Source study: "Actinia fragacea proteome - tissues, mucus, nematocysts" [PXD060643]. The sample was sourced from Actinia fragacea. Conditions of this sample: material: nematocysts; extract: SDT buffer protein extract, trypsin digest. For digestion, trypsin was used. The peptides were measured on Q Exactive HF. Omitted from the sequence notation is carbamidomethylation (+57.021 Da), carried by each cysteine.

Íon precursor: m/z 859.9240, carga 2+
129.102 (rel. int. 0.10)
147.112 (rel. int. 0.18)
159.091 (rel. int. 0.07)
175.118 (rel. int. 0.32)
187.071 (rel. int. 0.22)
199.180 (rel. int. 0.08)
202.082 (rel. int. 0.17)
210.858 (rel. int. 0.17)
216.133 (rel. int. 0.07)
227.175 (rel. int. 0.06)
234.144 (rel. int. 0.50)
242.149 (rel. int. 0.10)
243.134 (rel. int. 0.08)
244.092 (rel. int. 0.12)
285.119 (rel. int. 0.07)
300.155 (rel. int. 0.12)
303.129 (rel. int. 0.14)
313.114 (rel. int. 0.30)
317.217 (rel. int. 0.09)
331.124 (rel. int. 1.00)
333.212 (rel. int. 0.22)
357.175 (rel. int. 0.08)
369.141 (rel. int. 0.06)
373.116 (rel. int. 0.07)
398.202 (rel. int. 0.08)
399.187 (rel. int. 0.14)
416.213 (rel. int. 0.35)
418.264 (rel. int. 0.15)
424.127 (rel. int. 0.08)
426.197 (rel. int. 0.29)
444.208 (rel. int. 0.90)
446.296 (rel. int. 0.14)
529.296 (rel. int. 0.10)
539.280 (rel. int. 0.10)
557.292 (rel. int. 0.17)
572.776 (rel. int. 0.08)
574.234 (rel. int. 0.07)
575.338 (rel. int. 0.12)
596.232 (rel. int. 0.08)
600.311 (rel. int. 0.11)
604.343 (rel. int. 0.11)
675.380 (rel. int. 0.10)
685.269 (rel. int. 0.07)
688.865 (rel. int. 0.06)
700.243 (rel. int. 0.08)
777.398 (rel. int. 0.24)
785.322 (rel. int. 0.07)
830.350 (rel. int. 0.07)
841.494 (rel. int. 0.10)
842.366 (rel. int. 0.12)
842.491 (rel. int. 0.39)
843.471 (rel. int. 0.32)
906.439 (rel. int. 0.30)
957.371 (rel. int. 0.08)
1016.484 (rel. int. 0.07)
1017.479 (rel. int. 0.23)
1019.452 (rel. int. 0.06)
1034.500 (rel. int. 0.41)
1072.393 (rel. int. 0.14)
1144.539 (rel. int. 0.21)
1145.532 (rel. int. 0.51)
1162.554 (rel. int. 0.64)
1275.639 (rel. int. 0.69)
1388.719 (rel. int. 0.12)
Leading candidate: SGGEIIQQESDELVSK
Posterior probability: 99%
PTMs: none; Formula: C71H119N19O30; Theoretical neutral mass: 1717.8370 Da; Precursor error: -2.1 ppm; Bonds covered: 12 of 15; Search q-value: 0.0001; Neutral mass: 1717.833 Da
Assigned peaks: 331.124 is b_4, 444.208 is b_5, 1275.639 is y_11, 1162.554 is y_10, 1145.532 is y_10-NH3, 234.144 is y_2, 1034.500 is y_9, 416.213 is a_5, 906.439 is y_8, 313.114 is b_4-H2O, 426.197 is b_5-H2O, 777.398 is y_7, 1017.479 is y_9-NH3, 333.212 is y_3, 187.071 is int. GE, 1144.539 is y_10-H2O, 147.112 is y_1, 557.292 is b_6, 202.082 is b_3, 446.296 is y_4, 303.129 is a_4, 300.155 is int. GEI, 244.092 is int. GGE, 575.338 is y_5, 1388.719 is y_12, 242.149 is int. IQ, 539.280 is b_6-H2O, 129.102 is y_1-H2O, 529.296 is a_6, 199.180 is int. II-CO, 572.776 is y_10-H2O++, 243.134 is int. EI, 357.175 is int. GGEI, 1016.484 is y_9-H2O, 216.133 is y_2-H2O, 227.175 is int. II